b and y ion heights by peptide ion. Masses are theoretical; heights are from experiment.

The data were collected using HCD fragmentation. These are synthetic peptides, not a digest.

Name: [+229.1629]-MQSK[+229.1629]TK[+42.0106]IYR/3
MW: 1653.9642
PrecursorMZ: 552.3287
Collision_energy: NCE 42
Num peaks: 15
175.119 100 y(1)
338.182 14 y(2)
361.211 25 b(1)
451.266 10 y(3)
467.283 16 b(4)^2
489.269 16 b(2)
517.807 32 b(5)^2
576.301 5 b(3)
583.858 12 y(7)^2
602.860 74 b(6)^2
621.372 9 y(4)
647.888 21 y(8)^2
659.402 22 b(7)^2
722.420 9 y(5)
740.934 17 b(8)^2

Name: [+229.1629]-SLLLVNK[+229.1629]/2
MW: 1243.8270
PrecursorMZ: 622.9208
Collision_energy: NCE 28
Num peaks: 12
317.202 53 b(1)
376.276 32 y(1)
430.286 65 b(2)
490.319 84 y(2)
543.370 100 b(3)
589.387 97 y(3)
656.454 95 b(4)
702.471 84 y(4)
755.523 63 b(5)
815.555 41 y(5)
869.566 19 b(6)
928.639 27 y(6)

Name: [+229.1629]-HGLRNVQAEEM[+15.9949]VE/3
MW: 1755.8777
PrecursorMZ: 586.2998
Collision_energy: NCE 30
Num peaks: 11
148.060 45 y(1)
247.129 30 y(2)
367.229 2 b(1)
394.164 2 y(3)
453.777 5 b(6)^2
517.806 30 b(7)^2
553.325 25 b(8)^2
617.846 50 b(9)^2
682.368 88 b(10)^2
755.885 100 b(11)^2
805.420 13 b(12)^2

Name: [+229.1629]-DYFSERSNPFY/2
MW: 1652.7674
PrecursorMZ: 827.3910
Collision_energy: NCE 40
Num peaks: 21
182.081 5 y(1)
329.150 26 y(2)
345.197 100 b(1)
426.202 23 y(3)
508.260 41 b(2)
514.256 16 b(6)^2
540.245 6 y(4)
557.772 6 b(7)^2
614.793 13 b(8)^2
655.329 43 b(3)
663.320 9 b(9)^2
736.854 4 b(10)^2
742.361 28 b(4)
783.378 12 y(6)
871.404 20 b(5)
912.421 4 y(7)
999.453 5 y(8)
1114.537 2 b(7)
1146.521 14 y(9)
1228.580 3 b(8)
1309.585 22 y(10)

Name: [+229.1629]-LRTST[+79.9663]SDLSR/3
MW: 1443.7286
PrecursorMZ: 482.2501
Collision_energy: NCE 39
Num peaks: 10
175.119 80 y(1)
250.181 29 b(2)^2
262.151 21 y(2)
300.705 7 b(3)^2
343.254 16 b(1)
344.221 7 b(4)^2
375.235 100 y(3)
490.262 32 y(4)
535.758 10 b(7)^2
577.294 56 y(5)

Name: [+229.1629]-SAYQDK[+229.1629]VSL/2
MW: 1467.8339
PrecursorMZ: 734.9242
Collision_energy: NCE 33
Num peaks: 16
219.134 2 y(2)
317.202 39 b(1)
318.202 3 y(3)
388.239 35 b(2)
551.303 20 b(3)
576.327 65 b(6)^2
576.827 25 y(8)^2
625.861 100 b(7)^2
669.377 53 b(8)^2
675.460 66 y(4)
679.361 11 b(4)
790.487 8 y(5)
794.388 47 b(5)
918.546 7 y(6)
1081.609 9 y(7)
1152.646 8 y(8)

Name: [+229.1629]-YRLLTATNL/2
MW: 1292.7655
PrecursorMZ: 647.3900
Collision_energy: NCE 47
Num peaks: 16
132.102 42 y(1)
246.145 37 y(2)
388.255 37 b(4)^2
393.234 100 b(1)
438.779 96 b(5)^2
474.297 54 b(6)^2
524.821 37 b(7)^2
549.335 71 b(2)
581.843 17 b(8)^2
662.419 25 b(3)
775.503 17 b(4)
876.550 42 b(5)
901.547 8 y(8)
947.588 21 b(6)
1048.635 8 b(7)
1162.678 4 b(8)

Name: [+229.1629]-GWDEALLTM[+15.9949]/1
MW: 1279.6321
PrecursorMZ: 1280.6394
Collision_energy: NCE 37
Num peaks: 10
166.053 2 y(1)
267.101 2 y(2)
287.192 14 b(1)
473.271 11 b(2)
588.298 80 b(3)
717.341 84 b(4)
788.378 100 b(5)
901.462 64 b(6)
1014.546 18 b(7)
1115.593 3 b(8)

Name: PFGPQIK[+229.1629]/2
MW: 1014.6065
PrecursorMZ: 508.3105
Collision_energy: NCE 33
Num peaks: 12
245.128 25 b(2)
302.150 25 b(3)
357.739 56 y(4)^2
376.276 100 y(1)
386.250 19 y(5)^2
459.784 9 y(6)^2
489.360 63 y(2)
527.261 4 b(5)
617.418 25 y(3)
714.471 30 y(4)
771.493 72 y(5)
918.561 10 y(6)

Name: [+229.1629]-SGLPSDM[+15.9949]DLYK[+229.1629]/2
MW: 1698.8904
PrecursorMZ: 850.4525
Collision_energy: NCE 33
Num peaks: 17
317.202 17 b(1)
374.224 34 b(2)
376.276 37 y(1)
487.308 100 b(3)
539.339 20 y(2)
584.361 3 b(4)
607.302 6 y(8)^2
652.423 41 y(3)
671.393 4 b(5)
767.450 7 y(4)
786.419 35 b(6)
914.485 6 y(5)
1048.482 6 b(8)
1116.544 1 y(7)
1161.566 1 b(9)
1213.597 10 y(8)
1324.629 1 b(10)

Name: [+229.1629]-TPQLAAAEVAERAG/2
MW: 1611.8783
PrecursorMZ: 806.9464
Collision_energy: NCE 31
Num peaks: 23
303.178 14 y(3)
331.218 100 b(1)
432.220 2 y(4)
503.257 4 y(5)
556.329 8 b(3)
602.326 13 y(6)
641.841 8 y(13)^2
669.413 8 b(4)
731.368 3 y(7)
733.912 11 b(12)^2
740.450 7 b(5)
769.430 3 b(13)^2
802.405 6 y(8)
811.488 6 b(6)
873.442 8 y(9)
882.525 3 b(7)
944.480 10 y(10)
1011.567 7 b(8)
1057.564 6 y(11)
1110.636 3 b(9)
1181.673 1 b(10)
1185.622 2 y(12)
1282.675 38 y(13)

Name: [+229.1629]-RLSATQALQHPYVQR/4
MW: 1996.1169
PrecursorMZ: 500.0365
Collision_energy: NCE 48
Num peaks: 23
175.119 38 y(1)
193.639 3 b(1)^2
250.181 1 b(2)^2
293.697 2 b(3)^2
303.178 9 y(2)
329.216 3 b(4)^2
331.685 4 y(5)^2
379.740 14 b(5)^2
386.271 5 b(1)
402.246 23 y(3)
443.769 100 b(6)^2
479.288 46 b(7)^2
535.830 9 b(8)^2
565.309 31 y(4)
586.387 2 b(3)
599.859 5 b(9)^2
657.424 1 b(4)
662.362 38 y(5)
758.472 5 b(5)
799.421 2 y(6)
886.531 9 b(6)
957.568 8 b(7)
1070.652 2 b(8)